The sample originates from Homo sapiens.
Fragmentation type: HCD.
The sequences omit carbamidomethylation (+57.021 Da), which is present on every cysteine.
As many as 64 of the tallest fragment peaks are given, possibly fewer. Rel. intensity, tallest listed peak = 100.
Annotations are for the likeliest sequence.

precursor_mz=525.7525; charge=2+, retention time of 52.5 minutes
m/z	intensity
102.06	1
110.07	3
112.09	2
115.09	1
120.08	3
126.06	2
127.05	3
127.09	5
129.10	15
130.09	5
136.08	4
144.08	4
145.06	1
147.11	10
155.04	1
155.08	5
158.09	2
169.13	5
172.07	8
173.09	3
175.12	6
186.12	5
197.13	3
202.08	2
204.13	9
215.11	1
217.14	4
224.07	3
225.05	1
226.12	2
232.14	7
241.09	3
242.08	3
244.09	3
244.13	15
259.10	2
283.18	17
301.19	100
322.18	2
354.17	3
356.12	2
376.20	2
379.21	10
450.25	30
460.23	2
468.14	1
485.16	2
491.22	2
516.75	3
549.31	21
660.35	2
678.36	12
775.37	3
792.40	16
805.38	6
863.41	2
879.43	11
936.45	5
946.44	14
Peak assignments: 450.25 y4 | 549.31 y5 | 792.40 y7 | 678.36 y6 | 879.43 y8 | 379.21 y3 | 172.07 b2 | 232.14 y2 | 175.12 y1 | 936.45 y9 | 144.08 a2 | 241.09 b3-18 | 120.08 imm F | 516.75 prec-18(2+) | 775.37 y7-17 | 242.08 b3-17 | 259.10 b3 | 112.09 imm R-17 | 158.09 y1-17 | 485.16 b5-17 | 356.12 b4-17 | 215.11 y2-17 | 155.04 b2-17
Top candidate: NGSNQ(deam)VAFGR
ID confidence: 98%
Modifications: deamidation on Q5; Calculated mass: 1049.4890 Da; Error: +1.4 ppm; Explained intensity: 38%; Neutral mass: 1049.490 Da